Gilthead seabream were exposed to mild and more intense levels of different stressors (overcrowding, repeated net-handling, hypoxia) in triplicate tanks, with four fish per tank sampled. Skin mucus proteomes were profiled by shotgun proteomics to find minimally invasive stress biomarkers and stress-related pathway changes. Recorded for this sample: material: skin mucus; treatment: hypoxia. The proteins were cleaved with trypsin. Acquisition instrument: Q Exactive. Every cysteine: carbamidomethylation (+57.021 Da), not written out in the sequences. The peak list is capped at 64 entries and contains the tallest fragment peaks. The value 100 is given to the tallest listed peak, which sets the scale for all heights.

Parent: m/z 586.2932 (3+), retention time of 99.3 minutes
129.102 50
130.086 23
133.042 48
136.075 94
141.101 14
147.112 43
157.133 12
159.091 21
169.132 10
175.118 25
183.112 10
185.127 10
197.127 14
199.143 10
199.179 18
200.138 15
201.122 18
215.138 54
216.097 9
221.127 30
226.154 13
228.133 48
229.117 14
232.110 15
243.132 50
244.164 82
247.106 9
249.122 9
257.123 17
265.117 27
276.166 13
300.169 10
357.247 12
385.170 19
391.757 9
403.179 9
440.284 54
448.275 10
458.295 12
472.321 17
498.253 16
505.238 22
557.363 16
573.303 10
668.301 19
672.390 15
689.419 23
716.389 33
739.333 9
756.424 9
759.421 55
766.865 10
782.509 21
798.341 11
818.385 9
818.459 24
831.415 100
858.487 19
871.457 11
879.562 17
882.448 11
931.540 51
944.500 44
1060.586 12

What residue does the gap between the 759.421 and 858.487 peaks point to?
The distance between the peaks is 99.066, which fits the residue mass of valine (V), 99.068.

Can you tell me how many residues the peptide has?
It contains 15 residues.

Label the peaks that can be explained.
147.112 y(1) | 244.164 y(2) | 357.247 y(3) | 458.295 y(4) | 557.363 y(5) | 672.390 y(6) | 759.421 y(7) | 858.487 y(8) | 249.122 b(2) | 505.238 b(4) | 668.301 b(5) | 739.333 b(6) | 129.102 y(1)-H2O | 130.086 y(1)-NH3 | 226.154 y(2)-H2O | 440.284 y(4)-H2O | 221.127 a(2) | 403.179 internal SDVT | 133.042 imm(C(cam)) | 136.075 imm(Y)

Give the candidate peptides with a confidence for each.
- TFQQYACVSDVTLPK | 99%
Further peaks fit a co-eluting peptide: GGIIDEDALLR (2+, m/z 586.32): 175.118 y(1) | 228.133 b(3) | 472.321 y(4) | 716.389 y(6) | 831.415 y(7) | 944.500 y(8)